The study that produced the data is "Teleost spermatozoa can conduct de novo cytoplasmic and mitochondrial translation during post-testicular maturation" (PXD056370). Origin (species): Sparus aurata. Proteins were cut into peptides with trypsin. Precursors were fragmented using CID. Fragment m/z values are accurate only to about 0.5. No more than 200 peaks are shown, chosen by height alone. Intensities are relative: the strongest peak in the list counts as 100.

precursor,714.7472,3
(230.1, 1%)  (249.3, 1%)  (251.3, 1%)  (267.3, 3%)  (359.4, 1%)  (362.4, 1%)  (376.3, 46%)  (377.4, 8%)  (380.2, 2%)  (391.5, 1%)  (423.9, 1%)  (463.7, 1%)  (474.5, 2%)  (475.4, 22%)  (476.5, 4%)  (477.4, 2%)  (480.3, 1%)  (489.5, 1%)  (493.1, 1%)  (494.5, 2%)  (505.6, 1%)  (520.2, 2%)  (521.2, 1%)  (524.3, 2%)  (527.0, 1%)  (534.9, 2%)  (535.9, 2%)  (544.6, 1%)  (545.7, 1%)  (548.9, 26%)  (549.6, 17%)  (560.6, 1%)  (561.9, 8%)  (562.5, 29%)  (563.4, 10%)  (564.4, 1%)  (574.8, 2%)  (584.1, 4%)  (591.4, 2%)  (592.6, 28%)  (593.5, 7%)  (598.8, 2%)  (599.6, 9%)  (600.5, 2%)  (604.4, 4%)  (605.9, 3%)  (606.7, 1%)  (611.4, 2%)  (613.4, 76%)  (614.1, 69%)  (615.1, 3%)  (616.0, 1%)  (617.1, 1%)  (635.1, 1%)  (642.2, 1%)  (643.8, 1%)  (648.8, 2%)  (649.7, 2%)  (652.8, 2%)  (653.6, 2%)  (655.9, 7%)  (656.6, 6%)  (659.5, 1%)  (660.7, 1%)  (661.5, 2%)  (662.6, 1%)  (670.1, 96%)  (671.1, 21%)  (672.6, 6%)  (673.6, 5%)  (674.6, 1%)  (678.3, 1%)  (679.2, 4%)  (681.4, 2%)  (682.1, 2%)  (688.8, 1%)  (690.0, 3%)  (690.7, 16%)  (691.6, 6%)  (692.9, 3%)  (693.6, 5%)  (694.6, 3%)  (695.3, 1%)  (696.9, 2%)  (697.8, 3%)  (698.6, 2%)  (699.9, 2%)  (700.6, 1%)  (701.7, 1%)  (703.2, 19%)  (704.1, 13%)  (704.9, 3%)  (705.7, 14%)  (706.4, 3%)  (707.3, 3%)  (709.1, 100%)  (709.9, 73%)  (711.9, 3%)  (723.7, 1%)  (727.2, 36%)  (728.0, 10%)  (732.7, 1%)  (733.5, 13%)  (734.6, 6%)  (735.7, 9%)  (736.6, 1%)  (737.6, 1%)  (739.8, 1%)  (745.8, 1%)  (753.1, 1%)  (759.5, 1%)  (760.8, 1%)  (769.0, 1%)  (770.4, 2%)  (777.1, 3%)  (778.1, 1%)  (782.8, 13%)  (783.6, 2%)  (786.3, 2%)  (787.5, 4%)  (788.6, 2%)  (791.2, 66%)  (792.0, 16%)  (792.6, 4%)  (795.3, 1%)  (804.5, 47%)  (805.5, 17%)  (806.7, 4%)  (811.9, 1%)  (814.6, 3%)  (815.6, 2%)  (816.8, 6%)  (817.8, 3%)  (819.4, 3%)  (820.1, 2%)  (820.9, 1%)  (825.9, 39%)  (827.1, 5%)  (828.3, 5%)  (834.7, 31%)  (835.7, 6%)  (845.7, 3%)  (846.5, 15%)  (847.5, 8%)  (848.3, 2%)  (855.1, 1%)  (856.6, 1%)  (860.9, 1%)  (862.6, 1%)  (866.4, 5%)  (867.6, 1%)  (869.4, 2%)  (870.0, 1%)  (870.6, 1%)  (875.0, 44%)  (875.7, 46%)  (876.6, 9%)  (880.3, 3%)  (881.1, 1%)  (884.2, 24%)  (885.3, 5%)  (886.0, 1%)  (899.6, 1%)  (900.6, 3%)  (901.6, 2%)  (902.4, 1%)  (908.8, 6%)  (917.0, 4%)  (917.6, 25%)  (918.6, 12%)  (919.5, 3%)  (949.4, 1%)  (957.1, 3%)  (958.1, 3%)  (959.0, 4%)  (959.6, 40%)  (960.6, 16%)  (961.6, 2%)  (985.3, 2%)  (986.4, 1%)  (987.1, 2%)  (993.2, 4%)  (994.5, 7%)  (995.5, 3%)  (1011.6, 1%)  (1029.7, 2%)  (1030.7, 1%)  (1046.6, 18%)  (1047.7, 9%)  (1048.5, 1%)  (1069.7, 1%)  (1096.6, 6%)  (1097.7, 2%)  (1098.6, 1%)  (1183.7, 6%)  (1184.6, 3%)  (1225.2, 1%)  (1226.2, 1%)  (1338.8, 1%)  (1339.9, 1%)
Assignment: (tmt)-FGAVELLHEINQSVK(tmt) (prob. 99%)
Formula: C92[13C]8H162N22[15N]2O27
Backbone bonds with an ion: 11 of 14
Protein: Armadillo repeat containing 3 (ARMC3, A0A671WHB7)
Position in protein: 498-512
Observed mass: 2141.220 Da
Order taken from the database: F1-V4
Fragment ions:
y1	376.3
y1 iso1	377.4
y2	475.4
y2 iso1	476.5
b8²⁺	548.9
y3	562.5
y3 iso1	563.4
y8²⁺	592.6
b4	604.4
b9²⁺	613.4
b10²⁺	670.1
y4	690.7
y4 iso1	691.6
y10²⁺	705.7
p-H2O³⁺	709.1
b11²⁺	727.2
b5	733.5
b5 iso1	734.6
y5-NH3	787.5
y5-NH3 iso1	788.6
b12²⁺	791.2
y5	804.5
y5 iso1	805.5
b13²⁺	834.7
b6	846.5
b6 iso1	847.5
b14²⁺	884.2
y6-NH3	900.6
y6-NH3 iso1	901.6
y6	917.6
y6 iso1	918.6
b7	959.6
b7 iso1	960.6
y7	1046.6
y7 iso1	1047.7
y8	1183.7
y8 iso1	1184.6